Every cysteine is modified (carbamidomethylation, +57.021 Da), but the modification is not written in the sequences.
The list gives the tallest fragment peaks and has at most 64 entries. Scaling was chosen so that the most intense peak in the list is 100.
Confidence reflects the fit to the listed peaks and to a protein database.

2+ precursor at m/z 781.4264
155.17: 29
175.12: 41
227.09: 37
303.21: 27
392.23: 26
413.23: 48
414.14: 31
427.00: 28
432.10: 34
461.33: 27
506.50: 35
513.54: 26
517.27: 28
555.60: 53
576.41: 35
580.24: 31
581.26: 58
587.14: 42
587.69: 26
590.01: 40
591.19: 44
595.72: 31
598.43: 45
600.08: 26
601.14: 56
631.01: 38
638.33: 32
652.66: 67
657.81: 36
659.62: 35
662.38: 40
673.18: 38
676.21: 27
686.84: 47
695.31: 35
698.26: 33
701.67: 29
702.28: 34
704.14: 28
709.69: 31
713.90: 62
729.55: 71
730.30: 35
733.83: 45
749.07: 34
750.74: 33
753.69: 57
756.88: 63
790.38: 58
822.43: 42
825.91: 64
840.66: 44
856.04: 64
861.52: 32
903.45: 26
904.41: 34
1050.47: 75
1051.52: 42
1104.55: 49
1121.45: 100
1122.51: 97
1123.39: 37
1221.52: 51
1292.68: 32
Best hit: KAAAVAFINNTASQR
Confidence: 99%
Lower-ranked matches: none in contention
PTMs: none
Precursor error: +0.6 ppm
Backbone bonds with an ion: 8 of 14
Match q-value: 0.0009
Precursor neutral mass: 1560.838 Da
Residues the ladder does not order: K1-V5, N10-T11, A12-S13
Annotation:
155.17: 29 = unassigned
175.12: 41 = y1
227.09: 37 = unassigned
303.21: 27 = y2
392.23: 26 = unassigned
413.23: 48 = unassigned
414.14: 31 = unassigned
427.00: 28 = unassigned
432.10: 34 = unassigned
461.33: 27 = y4
506.50: 35 = unassigned
513.54: 26 = unassigned
517.27: 28 = unassigned
555.60: 53 = unassigned
576.41: 35 = unassigned
580.24: 31 = unassigned
581.26: 58 = unassigned
587.14: 42 = unassigned
587.69: 26 = unassigned
590.01: 40 = unassigned
591.19: 44 = unassigned
595.72: 31 = unassigned
598.43: 45 = unassigned
600.08: 26 = unassigned
601.14: 56 = unassigned
631.01: 38 = unassigned
638.33: 32 = unassigned
652.66: 67 = unassigned
657.81: 36 = unassigned
659.62: 35 = unassigned
662.38: 40 = unassigned
673.18: 38 = unassigned
676.21: 27 = y6
686.84: 47 = unassigned
695.31: 35 = unassigned
698.26: 33 = unassigned
701.67: 29 = unassigned
702.28: 34 = unassigned
704.14: 28 = unassigned
709.69: 31 = unassigned
713.90: 62 = unassigned
729.55: 71 = unassigned
730.30: 35 = unassigned
733.83: 45 = unassigned
749.07: 34 = unassigned
750.74: 33 = unassigned
753.69: 57 = unassigned
756.88: 63 = unassigned
790.38: 58 = y7
822.43: 42 = unassigned
825.91: 64 = unassigned
840.66: 44 = unassigned
856.04: 64 = unassigned
861.52: 32 = unassigned
903.45: 26 = y8
904.41: 34 = unassigned
1050.47: 75 = y9
1051.52: 42 = y9 13C
1104.55: 49 = unassigned
1121.45: 100 = y10
1122.51: 97 = unassigned
1123.39: 37 = unassigned
1221.52: 51 = unassigned
1292.68: 32 = unassigned

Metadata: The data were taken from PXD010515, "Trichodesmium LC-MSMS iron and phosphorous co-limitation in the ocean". Sample source (organism): Trichodesmium erythraeum IMS101. The sample: strain: IMS101. The proteins were cleaved with trypsin. These spectra were measured on Orbitrap Fusion. Low-resolution MS/MS; allow 0.5 m/z on fragment masses.